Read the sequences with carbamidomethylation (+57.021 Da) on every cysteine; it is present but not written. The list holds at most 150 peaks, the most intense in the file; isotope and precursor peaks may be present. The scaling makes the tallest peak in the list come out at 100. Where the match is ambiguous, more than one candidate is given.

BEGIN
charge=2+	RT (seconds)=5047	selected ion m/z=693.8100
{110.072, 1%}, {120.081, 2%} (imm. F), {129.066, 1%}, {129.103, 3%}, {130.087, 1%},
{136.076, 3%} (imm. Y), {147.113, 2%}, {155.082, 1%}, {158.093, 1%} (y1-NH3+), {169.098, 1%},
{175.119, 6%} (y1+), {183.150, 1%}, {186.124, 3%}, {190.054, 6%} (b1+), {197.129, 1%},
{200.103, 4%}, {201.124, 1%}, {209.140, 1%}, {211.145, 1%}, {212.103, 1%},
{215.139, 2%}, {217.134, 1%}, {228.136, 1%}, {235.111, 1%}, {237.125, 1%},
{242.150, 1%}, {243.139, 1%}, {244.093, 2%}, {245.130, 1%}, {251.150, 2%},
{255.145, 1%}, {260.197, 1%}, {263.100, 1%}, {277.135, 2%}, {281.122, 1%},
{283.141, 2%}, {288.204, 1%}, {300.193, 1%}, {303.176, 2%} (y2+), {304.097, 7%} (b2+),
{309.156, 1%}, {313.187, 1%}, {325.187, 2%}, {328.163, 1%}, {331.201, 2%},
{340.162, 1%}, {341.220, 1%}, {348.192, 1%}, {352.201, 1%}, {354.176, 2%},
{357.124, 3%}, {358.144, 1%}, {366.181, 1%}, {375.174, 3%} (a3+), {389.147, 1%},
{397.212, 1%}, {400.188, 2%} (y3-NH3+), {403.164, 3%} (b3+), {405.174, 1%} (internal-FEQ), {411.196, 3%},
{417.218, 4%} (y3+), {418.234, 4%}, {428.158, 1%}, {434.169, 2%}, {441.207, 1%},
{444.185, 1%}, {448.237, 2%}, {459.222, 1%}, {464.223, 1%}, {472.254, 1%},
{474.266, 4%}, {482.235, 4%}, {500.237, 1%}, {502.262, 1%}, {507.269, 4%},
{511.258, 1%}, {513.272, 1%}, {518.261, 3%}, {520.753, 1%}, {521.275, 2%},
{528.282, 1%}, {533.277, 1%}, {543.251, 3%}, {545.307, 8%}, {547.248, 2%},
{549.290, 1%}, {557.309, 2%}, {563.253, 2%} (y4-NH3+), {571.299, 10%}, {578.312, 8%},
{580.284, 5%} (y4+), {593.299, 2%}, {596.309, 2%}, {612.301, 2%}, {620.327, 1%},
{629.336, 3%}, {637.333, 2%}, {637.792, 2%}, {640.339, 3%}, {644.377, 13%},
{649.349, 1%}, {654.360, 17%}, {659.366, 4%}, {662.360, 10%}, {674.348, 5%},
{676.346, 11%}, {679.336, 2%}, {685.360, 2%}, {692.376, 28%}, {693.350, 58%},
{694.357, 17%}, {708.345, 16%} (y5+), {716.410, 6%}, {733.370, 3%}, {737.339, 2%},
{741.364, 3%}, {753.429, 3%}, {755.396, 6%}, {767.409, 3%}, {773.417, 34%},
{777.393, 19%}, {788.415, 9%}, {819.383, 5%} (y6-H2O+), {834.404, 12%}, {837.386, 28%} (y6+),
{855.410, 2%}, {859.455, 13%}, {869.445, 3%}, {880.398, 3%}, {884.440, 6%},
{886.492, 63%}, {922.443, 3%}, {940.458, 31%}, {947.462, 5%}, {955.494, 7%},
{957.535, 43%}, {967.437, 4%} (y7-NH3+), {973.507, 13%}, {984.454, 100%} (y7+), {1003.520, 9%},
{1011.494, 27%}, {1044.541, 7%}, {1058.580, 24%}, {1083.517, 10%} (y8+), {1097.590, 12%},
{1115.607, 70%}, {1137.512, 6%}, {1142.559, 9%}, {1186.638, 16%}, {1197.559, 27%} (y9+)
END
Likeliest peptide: [+42.0106]-M[+15.9949]NVFEQYNQR (99%)
Elemental formula: C59H87N17O20S; Calculated mass: 1385.6034 Da; Explained intensity: 23%; Bonds covered: 9 of 9; Precursor neutral mass: 1385.605 Da
Probably mixed in: ENMAYTVECLR/2 at m/z 693.31, with b2+ (244.093) | y2+ (288.204) | y3+ (448.237) | y5+ (676.346) | y6+ (777.393) | y7+ (940.458) | y8+ (1011.494)

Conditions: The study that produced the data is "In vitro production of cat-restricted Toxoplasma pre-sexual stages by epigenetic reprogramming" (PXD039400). Organisms in this study: Homo sapiens and Toxoplasma gondii RH. Experimental condition: strain: RH AP2XII-1 mAID / AP2XI-2 mAID; material: infected human foreskin fibroblast cells; genotype: AP2XII-1 and AP2XI-2 conditional double knockdown (auxin-inducible degron); treatment: indole-3-acetic acid (AP2 depletion); time: 48 h; medium: DMEM with 10% fetal bovine serum. The digesting enzyme was trypsin. MS/MS acquired on Q Exactive HF.